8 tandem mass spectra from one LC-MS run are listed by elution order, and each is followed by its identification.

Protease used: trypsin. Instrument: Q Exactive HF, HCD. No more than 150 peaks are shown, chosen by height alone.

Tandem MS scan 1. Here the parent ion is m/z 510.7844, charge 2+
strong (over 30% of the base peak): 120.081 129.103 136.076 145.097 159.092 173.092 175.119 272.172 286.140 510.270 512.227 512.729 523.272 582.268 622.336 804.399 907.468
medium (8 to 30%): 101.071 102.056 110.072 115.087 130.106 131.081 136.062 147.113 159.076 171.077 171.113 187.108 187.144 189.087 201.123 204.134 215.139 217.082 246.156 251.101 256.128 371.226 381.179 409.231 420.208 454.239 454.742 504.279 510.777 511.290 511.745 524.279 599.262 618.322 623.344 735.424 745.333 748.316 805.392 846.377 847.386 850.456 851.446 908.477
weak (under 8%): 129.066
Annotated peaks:
* 175.119 = y1 +R
* 272.172 = y2 +P
* 409.231 = y3 +H
* 523.272 = y4 +N
* 622.336 = y5 +V
* 735.424 = y6 +L
* 850.456 = y7 +D
* 907.468 = y8 +G
* 454.239 = y8^2
* 171.113 = b2 +LG
* 286.140 = b3 +D
* 110.072 = imm(H)
* 454.742 = y8^2 isotope
* 524.279 = y4 isotope
* 623.344 = y5 isotope
* 908.477 = y8 isotope
Best hit: LGDLVNHPR [99%]
Modifications: none
Precursor mass error: +3.0 ppm
Bond coverage: 8 of 8

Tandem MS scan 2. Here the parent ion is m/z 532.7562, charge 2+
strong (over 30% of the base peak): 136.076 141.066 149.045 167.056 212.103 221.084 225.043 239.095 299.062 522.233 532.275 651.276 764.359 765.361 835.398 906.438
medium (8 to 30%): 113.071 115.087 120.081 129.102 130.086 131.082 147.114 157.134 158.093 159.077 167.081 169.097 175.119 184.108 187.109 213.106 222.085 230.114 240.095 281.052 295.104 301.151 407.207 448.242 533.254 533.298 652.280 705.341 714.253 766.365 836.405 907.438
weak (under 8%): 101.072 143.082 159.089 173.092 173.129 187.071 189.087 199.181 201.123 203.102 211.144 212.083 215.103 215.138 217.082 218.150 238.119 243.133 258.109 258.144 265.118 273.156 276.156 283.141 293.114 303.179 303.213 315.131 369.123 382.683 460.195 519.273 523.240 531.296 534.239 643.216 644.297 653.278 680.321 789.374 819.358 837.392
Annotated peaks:
* 175.119 = y1 +R
* 407.207 = y3 +TM
* 522.233 = y4 +D
* 651.276 = y5 +E
* 764.359 = y6 +L
* 382.683 = y6^2
* 835.398 = y7 +A
* 906.438 = y8 +A
* 159.077 = b2 +GT
* 230.114 = b3 +A
* 301.151 = b4 +A
* 158.093 = y1-17
* 141.066 = b2-18
* 212.103 = b3-18
* 283.141 = b4-18
* 131.082 = a2
* 273.156 = a4
* 115.087 = int AA-28
* 143.082 = int AA
* 173.092 = int TA
* 189.087 = int DT-28
* 215.138 = int LE-28
* 217.082 = int DT
* 243.133 = int LE
* 213.106 = b3-18 isotope
* 523.240 = y4 isotope
* 652.280 = y5 isotope
* 653.278 = y5 2nd isotope
* 765.361 = y6 isotope
* 766.365 = y6 2nd isotope
* 836.405 = y7 isotope
* 907.438 = y8 isotope
Best hit: GTAALEDTMR [99%]
Modifications: none
Precursor mass error: +1.0 ppm
Bond coverage: 7 of 9

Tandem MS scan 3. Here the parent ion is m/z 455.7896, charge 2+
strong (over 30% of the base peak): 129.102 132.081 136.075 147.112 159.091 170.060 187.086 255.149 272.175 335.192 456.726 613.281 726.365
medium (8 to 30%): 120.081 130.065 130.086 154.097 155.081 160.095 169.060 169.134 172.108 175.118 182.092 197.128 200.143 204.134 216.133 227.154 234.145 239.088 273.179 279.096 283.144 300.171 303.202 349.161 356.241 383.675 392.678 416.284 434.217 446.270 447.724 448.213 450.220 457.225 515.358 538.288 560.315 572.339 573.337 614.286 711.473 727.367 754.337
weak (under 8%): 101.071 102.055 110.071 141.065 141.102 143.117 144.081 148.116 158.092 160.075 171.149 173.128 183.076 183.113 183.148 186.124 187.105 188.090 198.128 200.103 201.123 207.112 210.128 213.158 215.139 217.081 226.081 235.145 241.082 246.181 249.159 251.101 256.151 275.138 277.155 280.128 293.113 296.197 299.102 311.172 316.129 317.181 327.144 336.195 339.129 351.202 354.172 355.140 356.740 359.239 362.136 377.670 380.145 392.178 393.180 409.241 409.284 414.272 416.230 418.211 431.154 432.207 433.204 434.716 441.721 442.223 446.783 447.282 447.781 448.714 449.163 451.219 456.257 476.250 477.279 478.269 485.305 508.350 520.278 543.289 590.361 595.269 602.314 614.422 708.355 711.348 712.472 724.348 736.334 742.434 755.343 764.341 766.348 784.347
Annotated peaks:
* 147.112 = y1 +K
* 204.134 = y2 +G
* 303.202 = y3 +V
* 416.284 = y4 +L
* 515.358 = y5 +V
* 614.422 = y6 +V
* 711.473 = y7 +P
* 356.241 = y7^2
* 200.103 = b2 +QA
* 129.102 = y1-18
* 130.086 = y1-17
* 186.124 = y2-18
* 187.105 = y2-17
* 182.092 = b2-18
* 183.076 = b2-17
* 280.128 = b3-17
* 477.279 = b5-18
* 478.269 = b5-17
* 590.361 = b6-18
* 101.071 = a1
* 172.108 = a2
* 446.783 = precursor-18^2
* 148.116 = y1 isotope
* 356.740 = y7^2 isotope
* 447.282 = precursor-18^2 isotope
* 447.781 = precursor-18^2 2nd isotope
* 712.472 = y7 isotope
Best hit: QAPVVLVGK [90%]
Modifications: none
Precursor mass error: -0.1 ppm
Bond coverage: 7 of 8
Looks chimeric with: WIYDTSK/2 at m/z 456.73, with y2 234.145, b2 300.171, y3 335.192, y4 450.220, y5 613.281, y6 726.365

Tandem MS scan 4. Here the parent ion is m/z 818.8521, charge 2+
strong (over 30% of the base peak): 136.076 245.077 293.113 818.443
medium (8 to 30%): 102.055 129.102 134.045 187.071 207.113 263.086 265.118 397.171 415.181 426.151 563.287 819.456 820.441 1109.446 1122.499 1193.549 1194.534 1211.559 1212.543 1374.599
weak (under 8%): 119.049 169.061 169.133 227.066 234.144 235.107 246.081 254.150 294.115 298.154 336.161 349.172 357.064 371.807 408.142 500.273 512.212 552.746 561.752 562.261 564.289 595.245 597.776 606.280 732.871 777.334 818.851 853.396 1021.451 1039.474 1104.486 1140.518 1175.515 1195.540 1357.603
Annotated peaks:
* 134.045 = y1 +D
* 263.086 = y2 +E
* 426.151 = y3 +Y
* 1109.446 = y10
* 187.071 = b2 +EG
* 415.181 = b4 +LD
* 853.396 = b8
* 1039.474 = b10 +GE
* 1140.518 = b11 +T
* 1211.559 = b12 +A
* 606.280 = b12^2
* 1374.599 = b13 +Y
* 245.077 = y2-18
* 408.142 = y3-18
* 169.061 = b2-18
* 397.171 = b4-18
* 1021.451 = b10-18
* 1122.499 = b11-18
* 561.752 = b11-18^2
* 1193.549 = b12-18
* 102.055 = a1
* 818.851 = precursor^2
* 207.113 = int AY-28
* 235.107 = int AY
* 265.118 = int YE-28
* 293.113 = int YE
* 136.076 = imm(Y)
* 246.081 = y2-18 isotope
* 294.115 = int YE isotope
Best hit: EGLDITSHGETAYED [99%]
Modifications: none
Precursor mass error: -0.2 ppm
Bond coverage: 9 of 14

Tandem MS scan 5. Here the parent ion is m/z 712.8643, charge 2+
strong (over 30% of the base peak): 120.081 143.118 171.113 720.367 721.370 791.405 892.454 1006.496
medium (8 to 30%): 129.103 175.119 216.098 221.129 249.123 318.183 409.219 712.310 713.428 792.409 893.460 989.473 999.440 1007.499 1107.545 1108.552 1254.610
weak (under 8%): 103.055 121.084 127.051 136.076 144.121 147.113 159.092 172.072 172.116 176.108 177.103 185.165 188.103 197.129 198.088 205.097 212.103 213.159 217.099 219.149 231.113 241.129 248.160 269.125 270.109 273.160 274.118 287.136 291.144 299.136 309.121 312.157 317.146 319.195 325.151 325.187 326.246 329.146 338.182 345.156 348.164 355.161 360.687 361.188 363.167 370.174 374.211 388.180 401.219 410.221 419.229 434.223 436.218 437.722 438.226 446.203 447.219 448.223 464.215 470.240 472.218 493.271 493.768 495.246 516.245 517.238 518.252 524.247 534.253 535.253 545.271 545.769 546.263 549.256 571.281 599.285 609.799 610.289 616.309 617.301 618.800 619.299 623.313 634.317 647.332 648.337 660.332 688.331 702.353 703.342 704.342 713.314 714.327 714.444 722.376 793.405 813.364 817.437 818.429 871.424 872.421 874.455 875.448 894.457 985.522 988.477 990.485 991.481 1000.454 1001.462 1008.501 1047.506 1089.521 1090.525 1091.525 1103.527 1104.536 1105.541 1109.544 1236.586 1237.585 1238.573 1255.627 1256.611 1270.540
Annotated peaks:
* 175.119 = y1 +R
* 338.182 = y2 +Y
* 409.219 = y3 +A
* 524.247 = y4 +D
* 623.313 = y5 +V
* 720.367 = y6 +P
* 360.687 = y6^2
* 791.405 = y7 +A
* 892.454 = y8 +T
* 1006.496 = y9 +N
* 1107.545 = y10 +T
* 1254.610 = y11 +F
* 171.113 = b2 +AV
* 318.183 = b3 +F
* 419.229 = b4 +T
* 634.317 = b6 +NT
* 702.353 = y6-18
* 703.342 = y6-17
* 437.722 = y8-18^2
* 988.477 = y9-18
* 989.473 = y9-17
* 1090.525 = y10-17
* 545.271 = y10-18^2
* 1237.585 = y11-17
* 618.800 = y11-18^2
* 401.219 = b4-18
* 516.245 = b5-17
* 616.309 = b6-18
* 688.331 = b7-17
* 143.118 = a2
* 188.103 = int TN-28
* 197.129 = int PV
* 198.088 = int TN-18
* 216.098 = int TN
* 221.129 = int FT-28
* 231.113 = int FT-18
* 249.123 = int FT
* 269.125 = int NTA-18
* 287.136 = int NTA
* 299.136 = int TNT-18
* 312.157 = int PVD
* 317.146 = int TNT
* 345.156 = int FTN-18
* 363.167 = int FTN
* 388.180 = int TNTA
* 464.215 = int FTNT
* 120.081 = imm(F)
* 136.076 = imm(Y)
* 121.084 = imm(F) isotope
* 144.121 = a2 isotope
* 172.116 = b2 isotope
* 361.188 = y6^2 isotope
* 410.221 = y3 isotope
* 438.226 = y8-18^2 isotope
* 545.769 = y10-18^2 isotope
* 619.299 = y11-18^2 isotope
* 704.342 = y6-17 isotope
* 721.370 = y6 isotope
* 722.376 = y6 2nd isotope
* 792.409 = y7 isotope
* 793.405 = y7 2nd isotope
* 893.460 = y8 isotope
* 894.457 = y8 2nd isotope
* 990.485 = y9-17 isotope
* 991.481 = y9-17 2nd isotope
* 1007.499 = y9 isotope
* 1008.501 = y9 2nd isotope
* 1091.525 = y10-17 isotope
* 1108.552 = y10 isotope
Best hit: AVFTNTAPVDAYR [99%]
Modifications: none
Precursor mass error: +3.1 ppm
Bond coverage: 11 of 12

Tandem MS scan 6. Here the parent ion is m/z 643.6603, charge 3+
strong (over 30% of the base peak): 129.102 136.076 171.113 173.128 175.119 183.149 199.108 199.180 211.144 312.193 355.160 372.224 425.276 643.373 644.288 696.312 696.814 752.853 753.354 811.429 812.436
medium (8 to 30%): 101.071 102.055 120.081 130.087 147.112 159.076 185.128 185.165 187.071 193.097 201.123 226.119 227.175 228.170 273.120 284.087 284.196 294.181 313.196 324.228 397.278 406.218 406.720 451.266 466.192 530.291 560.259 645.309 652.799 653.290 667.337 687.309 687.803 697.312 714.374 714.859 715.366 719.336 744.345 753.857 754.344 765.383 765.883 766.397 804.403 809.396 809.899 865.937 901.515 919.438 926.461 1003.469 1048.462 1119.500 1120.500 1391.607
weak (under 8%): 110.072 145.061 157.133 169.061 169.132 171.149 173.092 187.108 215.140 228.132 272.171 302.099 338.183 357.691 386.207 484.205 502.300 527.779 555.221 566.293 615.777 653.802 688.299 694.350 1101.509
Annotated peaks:
* 175.119 = y1 +R
* 338.183 = y2 +Y
* 451.266 = y3 +L
* 566.293 = y4 +D
* 667.337 = y5 +T
* 804.403 = y6 +H
* 919.438 = y7 +D
* 1048.462 = y8 +E
* 1119.500 = y9 +A
* 560.259 = y9^2
* 652.799 = y11^2 +GQ
* 1391.607 = y12 +S
* 696.312 = y12^2
* 752.853 = y13^2 +I
* 809.396 = y14^2 +I
* 865.937 = y15^2 +L
* 199.108 = b2 +TP
* 312.193 = b3 +L
* 425.276 = b4 +I
* 1101.509 = y9-18
* 615.777 = y10-17^2
* 687.309 = y12-18^2
* 687.803 = y12-17^2
* 744.345 = y13-17^2
* 294.181 = b3-18
* 171.113 = a2
* 284.196 = a3
* 397.278 = a4
* 145.061 = int SG
* 173.128 = int IS-28
* 183.149 = int PL-28
* 199.180 = int LI-28
* 201.123 = int IS
* 211.144 = int PL
* 227.175 = int LI
* 273.120 = int SGQ
* 324.228 = int PLI
* 101.071 = imm(Q)
* 102.055 = imm(E)
* 110.072 = imm(H)
* 136.076 = imm(Y)
* 313.196 = b3 isotope
* 688.299 = y12-17^2 isotope
* 696.814 = y12^2 isotope
* 697.312 = y12^2 2nd isotope
* 753.354 = y13^2 isotope
* 753.857 = y13^2 2nd isotope
* 809.899 = y14^2 isotope
* 1120.500 = y9 isotope
Best hit: TPLIISGQAEDHTDLYR [99%]
Modifications: none
Precursor mass error: -2.5 ppm
Bond coverage: 14 of 16

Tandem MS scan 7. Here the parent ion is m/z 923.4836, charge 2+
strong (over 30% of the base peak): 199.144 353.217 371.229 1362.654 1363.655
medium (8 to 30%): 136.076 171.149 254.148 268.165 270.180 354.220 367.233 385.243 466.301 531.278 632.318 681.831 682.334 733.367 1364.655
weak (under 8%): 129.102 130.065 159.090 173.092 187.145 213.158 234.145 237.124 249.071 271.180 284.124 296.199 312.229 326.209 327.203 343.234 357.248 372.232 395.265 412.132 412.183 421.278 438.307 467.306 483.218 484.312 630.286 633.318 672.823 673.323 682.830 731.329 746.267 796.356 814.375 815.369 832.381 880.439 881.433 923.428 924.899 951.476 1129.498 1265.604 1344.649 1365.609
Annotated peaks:
* 234.145 = y2 +SK
* 531.278 = y5 +PAE
* 632.318 = y6 +T
* 733.367 = y7 +T
* 880.439 = y8 +F
* 951.476 = y9 +A
* 213.158 = b2 +IV
* 385.243 = b4 +AT
* 129.102 = y1-18
* 367.233 = b4-18
* 357.248 = a4
* 633.318 = y6 isotope
Best hit: IVATIPGDQAFTTPAESK [90%]
Modifications: none
Precursor mass error: +0.4 ppm
Bond coverage: 8 of 17

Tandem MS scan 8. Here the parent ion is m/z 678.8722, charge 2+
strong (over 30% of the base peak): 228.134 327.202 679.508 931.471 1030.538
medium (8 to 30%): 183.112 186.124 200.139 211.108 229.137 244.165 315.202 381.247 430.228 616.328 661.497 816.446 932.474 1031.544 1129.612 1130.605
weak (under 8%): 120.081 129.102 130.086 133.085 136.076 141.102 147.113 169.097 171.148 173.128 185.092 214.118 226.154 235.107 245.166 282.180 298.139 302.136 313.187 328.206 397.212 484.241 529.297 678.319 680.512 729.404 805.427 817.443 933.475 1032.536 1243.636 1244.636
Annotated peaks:
* 147.113 = y1 +K
* 244.165 = y2 +P
* 315.202 = y3 +A
* 430.228 = y4 +D
* 529.297 = y5 +V
* 616.328 = y6 +S
* 816.446 = y8 +SL
* 931.471 = y9 +D
* 1030.538 = y10 +V
* 1129.612 = y11 +V
* 228.134 = b2 +IN
* 327.202 = b3 +V
* 129.102 = y1-18
* 130.086 = y1-17
* 226.154 = y2-18
* 211.108 = b2-17
* 200.139 = a2
* 141.102 = int AP-28
* 169.097 = int AP
* 186.124 = int NV-28
* 214.118 = int NV
* 302.136 = int VDS
* 313.187 = int NVV
* 229.137 = b2 isotope
* 245.166 = y2 isotope
* 328.206 = b3 isotope
* 817.443 = y8 isotope
* 932.474 = y9 isotope
* 933.475 = y9 2nd isotope
* 1031.544 = y10 isotope
Best hit: INVVDSLSVDAPK [99%]
Modifications: none
Precursor mass error: +0.1 ppm
Bond coverage: 10 of 12